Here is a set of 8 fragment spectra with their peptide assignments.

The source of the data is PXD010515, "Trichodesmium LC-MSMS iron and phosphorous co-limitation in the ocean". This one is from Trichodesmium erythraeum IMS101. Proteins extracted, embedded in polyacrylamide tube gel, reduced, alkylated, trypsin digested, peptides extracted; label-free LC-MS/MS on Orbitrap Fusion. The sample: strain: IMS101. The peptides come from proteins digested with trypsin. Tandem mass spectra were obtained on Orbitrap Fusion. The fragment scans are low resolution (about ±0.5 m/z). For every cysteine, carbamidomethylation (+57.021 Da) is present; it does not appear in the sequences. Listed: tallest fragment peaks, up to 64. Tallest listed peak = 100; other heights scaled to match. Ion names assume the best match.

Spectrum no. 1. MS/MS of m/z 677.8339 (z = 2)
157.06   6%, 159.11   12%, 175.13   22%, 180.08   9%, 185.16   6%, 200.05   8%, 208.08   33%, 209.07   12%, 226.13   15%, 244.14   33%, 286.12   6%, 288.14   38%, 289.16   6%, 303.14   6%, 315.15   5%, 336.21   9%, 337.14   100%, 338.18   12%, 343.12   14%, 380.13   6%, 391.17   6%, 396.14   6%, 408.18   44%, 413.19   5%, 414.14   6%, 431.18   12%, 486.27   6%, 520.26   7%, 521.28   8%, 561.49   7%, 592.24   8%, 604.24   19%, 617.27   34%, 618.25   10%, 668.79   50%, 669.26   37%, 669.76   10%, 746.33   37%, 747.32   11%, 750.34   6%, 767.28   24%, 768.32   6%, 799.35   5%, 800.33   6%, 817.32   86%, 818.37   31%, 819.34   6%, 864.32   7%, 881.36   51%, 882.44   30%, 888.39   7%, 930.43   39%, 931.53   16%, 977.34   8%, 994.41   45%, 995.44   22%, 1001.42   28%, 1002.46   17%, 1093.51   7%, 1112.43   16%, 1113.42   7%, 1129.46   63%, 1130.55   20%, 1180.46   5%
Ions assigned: y1 or b2 at 175.13, b3-18 at 244.14, y2 at 288.14, b4-18 at 343.12, y5 at 604.24, precursor-18^2+ at 668.79, y6-17 at 750.34, y6 at 767.28, y6 M+1 at 768.32, y7-17 at 864.32, y7 at 881.36, y7 M+1 at 882.44, y8-17 at 977.34, y8 at 994.41, y8 M+1 at 995.44, y9 at 1093.51
Best hit: SSSVLNYNSDLR
Estimated probability: 99%
Next best: none

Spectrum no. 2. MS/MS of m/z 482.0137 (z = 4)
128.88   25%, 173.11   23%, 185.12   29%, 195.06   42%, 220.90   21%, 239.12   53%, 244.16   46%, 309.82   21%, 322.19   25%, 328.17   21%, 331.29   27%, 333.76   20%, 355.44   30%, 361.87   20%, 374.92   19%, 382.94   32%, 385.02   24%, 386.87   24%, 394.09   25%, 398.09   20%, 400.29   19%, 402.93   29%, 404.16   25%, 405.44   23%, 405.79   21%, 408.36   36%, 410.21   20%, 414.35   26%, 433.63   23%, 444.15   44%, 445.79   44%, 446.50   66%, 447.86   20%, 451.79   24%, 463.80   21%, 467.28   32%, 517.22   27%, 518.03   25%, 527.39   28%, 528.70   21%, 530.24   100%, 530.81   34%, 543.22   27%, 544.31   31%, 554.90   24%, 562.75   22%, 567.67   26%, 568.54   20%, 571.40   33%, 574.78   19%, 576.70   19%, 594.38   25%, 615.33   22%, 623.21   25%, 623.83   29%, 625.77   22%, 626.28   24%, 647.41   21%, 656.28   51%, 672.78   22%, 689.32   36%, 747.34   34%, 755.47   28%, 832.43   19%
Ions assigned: b2 at 239.12, y2 at 244.16, b3-18 at 322.19, y3 at 331.29, y4 at 444.15, y5 at 543.22, y6 at 656.28, y7 at 755.47
Best hit: THTNKDEDKTVIVLSPK
Estimated probability: 99%
Next best: none

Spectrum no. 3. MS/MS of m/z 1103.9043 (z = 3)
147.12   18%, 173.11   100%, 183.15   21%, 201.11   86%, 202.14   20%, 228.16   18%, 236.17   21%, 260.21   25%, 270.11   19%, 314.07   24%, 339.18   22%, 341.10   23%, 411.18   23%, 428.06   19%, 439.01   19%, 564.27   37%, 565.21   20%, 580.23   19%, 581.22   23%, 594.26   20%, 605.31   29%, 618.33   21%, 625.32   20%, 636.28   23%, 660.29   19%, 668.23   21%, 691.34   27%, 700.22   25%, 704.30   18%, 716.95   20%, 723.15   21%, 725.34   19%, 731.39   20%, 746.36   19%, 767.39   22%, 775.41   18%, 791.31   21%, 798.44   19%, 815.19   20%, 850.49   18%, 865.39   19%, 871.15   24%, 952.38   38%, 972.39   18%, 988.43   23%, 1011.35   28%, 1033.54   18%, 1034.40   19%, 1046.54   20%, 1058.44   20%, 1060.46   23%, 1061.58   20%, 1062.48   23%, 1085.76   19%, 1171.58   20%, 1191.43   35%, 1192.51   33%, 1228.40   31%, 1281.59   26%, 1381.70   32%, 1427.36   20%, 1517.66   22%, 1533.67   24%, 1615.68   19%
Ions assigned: y1 at 147.12, a2 at 173.11, b2-18 at 183.15, b2 at 201.11, y2 at 260.21, b3 at 314.07, y11^2+ at 691.34, b7-18 at 731.39, y13^2+ at 798.44, y8 at 1058.44, y9 at 1171.58, b21^2+ at 1191.43, y21^2+ at 1281.59, y11 at 1381.70
Best hit: SILSSNFESYGYRPIDVPLIEYTELYLK
Estimated probability: 90%
Next best: none

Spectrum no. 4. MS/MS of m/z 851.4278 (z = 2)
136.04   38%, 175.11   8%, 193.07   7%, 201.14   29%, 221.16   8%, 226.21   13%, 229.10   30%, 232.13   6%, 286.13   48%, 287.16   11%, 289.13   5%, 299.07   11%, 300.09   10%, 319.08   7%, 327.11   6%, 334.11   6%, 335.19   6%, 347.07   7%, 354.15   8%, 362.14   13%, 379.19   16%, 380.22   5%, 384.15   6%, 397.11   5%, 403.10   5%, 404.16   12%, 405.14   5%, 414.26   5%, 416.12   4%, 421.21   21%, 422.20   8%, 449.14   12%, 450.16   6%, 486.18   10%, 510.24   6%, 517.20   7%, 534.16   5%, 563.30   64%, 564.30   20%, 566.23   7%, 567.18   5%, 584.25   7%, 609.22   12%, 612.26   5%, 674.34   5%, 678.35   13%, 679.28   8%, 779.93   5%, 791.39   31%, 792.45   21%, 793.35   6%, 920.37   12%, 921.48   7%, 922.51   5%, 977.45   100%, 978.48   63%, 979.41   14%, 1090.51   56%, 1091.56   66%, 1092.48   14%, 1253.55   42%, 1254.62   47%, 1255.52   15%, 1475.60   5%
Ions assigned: immonium Y at 136.04, y1 at 175.11, a2 at 201.14, b2 at 229.10, y2 at 232.13, b3 at 286.13, y3-17 at 362.14, y3 at 379.19, y3 M+1 at 380.22, a4 at 421.21, b4 at 449.14, y5 at 563.30, y5 M+1 at 564.30, a5 at 584.25, b5 at 612.26, y6 at 678.35, y7 at 791.39, y8 at 920.37, y8 M+1 at 921.48, y9 at 977.45, y9 M+1 at 978.48, y10 at 1090.51, y11 at 1253.55
Best hit: DLGYYLGELDAIFGR
Estimated probability: 99%
Next best: none

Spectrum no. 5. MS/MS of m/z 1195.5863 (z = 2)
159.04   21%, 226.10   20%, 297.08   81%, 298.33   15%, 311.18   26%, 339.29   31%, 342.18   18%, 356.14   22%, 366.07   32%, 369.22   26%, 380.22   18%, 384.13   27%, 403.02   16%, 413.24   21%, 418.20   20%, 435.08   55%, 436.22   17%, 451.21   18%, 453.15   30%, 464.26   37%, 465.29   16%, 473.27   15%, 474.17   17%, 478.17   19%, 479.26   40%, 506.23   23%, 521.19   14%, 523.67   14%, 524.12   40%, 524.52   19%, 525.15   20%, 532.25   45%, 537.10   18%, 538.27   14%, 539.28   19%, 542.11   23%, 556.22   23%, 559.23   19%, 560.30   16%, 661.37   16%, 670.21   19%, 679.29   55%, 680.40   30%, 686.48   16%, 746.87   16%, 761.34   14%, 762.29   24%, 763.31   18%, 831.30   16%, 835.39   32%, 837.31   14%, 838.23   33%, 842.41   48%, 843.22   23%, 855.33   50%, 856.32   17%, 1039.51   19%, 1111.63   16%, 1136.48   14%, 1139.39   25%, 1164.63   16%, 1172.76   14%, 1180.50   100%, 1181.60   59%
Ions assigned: b3 at 297.08, a4 at 356.14, b4-18 at 366.07, b4 at 384.13, y4 at 418.20, b5-18 at 453.15, b6-18 at 524.12, y5 at 532.25, b6 at 542.11, b7 at 670.21, y6 at 679.29, y6 M+1 at 680.40, b9-18 at 837.31, b9-17 at 838.23, y7 at 842.41, y7 M+1 at 843.22, b9 at 855.33, b9 M+1 at 856.32, y20^2+ at 1111.63, y10 at 1180.50, y10 M+1 at 1181.60
Best hit: (pyro)-QGQSSAQQGLELPQIYFNAAEK
Estimated probability: 99%
Next best: none

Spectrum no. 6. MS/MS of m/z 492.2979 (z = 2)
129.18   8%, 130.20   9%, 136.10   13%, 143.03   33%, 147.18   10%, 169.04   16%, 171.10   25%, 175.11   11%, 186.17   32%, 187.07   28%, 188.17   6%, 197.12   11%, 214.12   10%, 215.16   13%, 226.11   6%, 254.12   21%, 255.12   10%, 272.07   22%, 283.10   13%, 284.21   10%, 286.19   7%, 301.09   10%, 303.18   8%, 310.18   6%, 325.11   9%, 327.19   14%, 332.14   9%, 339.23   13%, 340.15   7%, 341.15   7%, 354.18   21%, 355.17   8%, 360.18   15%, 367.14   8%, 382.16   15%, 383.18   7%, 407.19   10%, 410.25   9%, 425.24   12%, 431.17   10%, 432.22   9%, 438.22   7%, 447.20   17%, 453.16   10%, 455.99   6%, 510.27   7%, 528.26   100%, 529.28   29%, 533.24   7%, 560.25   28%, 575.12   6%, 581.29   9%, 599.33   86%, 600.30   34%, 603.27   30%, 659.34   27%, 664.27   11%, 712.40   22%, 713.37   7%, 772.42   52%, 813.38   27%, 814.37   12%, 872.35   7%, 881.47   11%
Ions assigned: a2 at 143.03, y1 at 147.18, b2 at 171.10, b3-18 at 254.12, b3 at 272.07, y3-17 at 286.19, y3 at 303.18, y4 at 360.18, b4-18 at 367.14, y9^2+ at 407.19, y5 at 431.17, b5-18 at 438.22, y6-18 at 510.27, y6 at 528.26, y6 M+1 at 529.28, y7 at 599.33, y7 M+1 at 600.30, y8 at 712.40, y8 M+1 at 713.37, y9 at 813.38, y9 M+1 at 814.37
Best hit: GLTLAPAGGVK
Estimated probability: 99%
Next best: none

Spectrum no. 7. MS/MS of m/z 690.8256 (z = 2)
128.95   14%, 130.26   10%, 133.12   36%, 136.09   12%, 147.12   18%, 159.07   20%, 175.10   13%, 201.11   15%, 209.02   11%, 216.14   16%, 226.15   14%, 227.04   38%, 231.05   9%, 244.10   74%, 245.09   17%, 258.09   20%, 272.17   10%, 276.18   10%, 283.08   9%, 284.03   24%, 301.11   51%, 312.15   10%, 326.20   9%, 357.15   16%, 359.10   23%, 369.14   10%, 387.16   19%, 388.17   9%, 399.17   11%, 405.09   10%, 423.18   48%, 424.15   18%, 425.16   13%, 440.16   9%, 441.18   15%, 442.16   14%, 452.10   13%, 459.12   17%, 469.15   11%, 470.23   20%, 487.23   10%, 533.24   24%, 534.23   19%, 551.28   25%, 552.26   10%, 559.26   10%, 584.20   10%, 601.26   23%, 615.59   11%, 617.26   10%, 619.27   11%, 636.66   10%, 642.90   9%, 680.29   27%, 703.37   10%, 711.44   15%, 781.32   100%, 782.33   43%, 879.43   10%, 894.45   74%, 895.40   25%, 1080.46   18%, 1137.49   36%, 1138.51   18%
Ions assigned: y1 at 147.12, immonium W at 159.07, a2 at 216.14, b2-18 at 226.15, b2-17 at 227.04, b2 at 244.10, y2-18 at 258.09, y2 at 276.18, b3-18 at 283.08, b3-17 at 284.03, b3 at 301.11, y3 at 423.18, y3 M+1 at 424.15, a4 at 459.12, b4-18 at 469.15, b4-17 at 470.23, b4 at 487.23, y4-18 at 533.24, y4 at 551.28, y4 M+1 at 552.26, y5 at 680.29, y6 at 781.32, y6 M+1 at 782.33, y7 at 894.45, y7 M+1 at 895.40, y8 at 1080.46, y9 at 1137.49, y9 M+1 at 1138.51
Best hit: DQGWITEQFEK
Estimated probability: 99%
Next best: none

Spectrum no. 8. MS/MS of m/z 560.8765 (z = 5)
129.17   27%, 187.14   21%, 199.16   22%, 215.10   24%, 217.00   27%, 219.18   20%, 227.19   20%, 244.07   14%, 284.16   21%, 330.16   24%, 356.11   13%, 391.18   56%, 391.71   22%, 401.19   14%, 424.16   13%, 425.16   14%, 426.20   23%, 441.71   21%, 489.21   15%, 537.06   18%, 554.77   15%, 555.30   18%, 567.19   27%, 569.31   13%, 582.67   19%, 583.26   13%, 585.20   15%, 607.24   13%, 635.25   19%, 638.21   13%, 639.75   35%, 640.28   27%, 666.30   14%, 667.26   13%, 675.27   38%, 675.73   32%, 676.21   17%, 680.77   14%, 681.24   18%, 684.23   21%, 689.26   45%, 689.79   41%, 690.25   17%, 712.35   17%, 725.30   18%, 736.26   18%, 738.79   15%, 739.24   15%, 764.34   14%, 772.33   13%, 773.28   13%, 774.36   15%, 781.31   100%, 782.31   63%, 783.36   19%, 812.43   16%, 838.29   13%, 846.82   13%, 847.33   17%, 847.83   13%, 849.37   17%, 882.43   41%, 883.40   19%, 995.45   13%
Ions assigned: y2 at 284.16, y7^2+ at 391.18, y4 at 426.20, y10^2+ at 554.77, y5 at 555.30, b4 at 567.19, b5 at 638.21, b11^2+ at 639.75, y6-18 at 666.30, y6 at 684.23, b12^2+ at 689.26, y13^2+ at 712.35, b13^2+ at 738.79, y7-17 at 764.34, y7 at 781.31, b15^2+ at 847.33, y8 at 882.43, y8 M+1 at 883.40, y9 at 995.45
Best hit: KYDCANESRPGVVSELLTPEEAAHK
Estimated probability: 99%
Next best: none